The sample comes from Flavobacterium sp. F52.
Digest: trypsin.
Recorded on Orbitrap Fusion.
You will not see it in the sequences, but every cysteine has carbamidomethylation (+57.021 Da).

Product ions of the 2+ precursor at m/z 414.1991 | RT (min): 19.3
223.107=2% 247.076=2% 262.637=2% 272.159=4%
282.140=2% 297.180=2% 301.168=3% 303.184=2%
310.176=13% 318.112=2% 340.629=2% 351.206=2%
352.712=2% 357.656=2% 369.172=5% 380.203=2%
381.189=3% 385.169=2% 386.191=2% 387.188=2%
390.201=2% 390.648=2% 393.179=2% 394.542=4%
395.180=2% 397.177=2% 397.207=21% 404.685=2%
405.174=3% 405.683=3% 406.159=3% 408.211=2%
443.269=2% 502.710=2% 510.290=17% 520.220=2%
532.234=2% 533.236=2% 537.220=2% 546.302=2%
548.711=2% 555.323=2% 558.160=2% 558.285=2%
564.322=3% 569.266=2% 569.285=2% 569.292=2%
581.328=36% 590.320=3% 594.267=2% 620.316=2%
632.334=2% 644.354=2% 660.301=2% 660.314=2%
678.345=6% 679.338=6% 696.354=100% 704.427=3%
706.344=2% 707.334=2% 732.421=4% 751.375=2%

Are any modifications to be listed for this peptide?
Nope.

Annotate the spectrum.
310.18 is y2; 397.21 is y3; 510.29 is y4; 581.33 is y5; 696.35 is y6; 247.08 is b2; 318.11 is b3; 678.35 is y6-H2O; 272.16 is int(ALS); 387.19 is int(DALS)

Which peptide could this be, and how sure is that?
MDALSYK (very strong)

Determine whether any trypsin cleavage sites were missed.
It has none.